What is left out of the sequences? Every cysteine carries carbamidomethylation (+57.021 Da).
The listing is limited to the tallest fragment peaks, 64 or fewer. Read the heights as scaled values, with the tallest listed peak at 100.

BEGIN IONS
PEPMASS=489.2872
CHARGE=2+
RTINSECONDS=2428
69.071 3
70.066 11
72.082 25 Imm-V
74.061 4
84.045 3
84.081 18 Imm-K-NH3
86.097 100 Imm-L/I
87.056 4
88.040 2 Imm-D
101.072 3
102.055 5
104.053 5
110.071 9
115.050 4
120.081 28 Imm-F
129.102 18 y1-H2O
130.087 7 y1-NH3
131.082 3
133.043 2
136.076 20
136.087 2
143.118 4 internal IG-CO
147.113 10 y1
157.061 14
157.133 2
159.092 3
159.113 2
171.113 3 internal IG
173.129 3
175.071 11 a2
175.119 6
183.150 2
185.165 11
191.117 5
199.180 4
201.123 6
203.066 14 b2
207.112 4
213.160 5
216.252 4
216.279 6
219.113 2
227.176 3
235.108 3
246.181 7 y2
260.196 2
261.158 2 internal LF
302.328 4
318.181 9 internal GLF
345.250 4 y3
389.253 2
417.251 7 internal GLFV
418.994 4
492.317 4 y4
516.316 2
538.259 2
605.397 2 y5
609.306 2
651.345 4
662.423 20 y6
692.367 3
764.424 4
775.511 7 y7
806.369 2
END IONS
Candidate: SDIGLFVVK
Certainty: 0.99
Mods: none | Formula: C46H76N10O13 | Monoisotopic mass: 976.5593 Da | Mass error: +0.5 ppm | Matched intensity: 61% | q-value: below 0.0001

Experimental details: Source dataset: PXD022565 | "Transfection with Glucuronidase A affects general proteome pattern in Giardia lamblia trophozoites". Sample origin: Giardia duodenalis assemblage B. Sample conditions: strain: WBC6; material: trophozoites; genotype: wild type (untransfected); medium: modified TYI-S-33. Proteins were cut into peptides with trypsin. Measured on Q Exactive HF (HCD).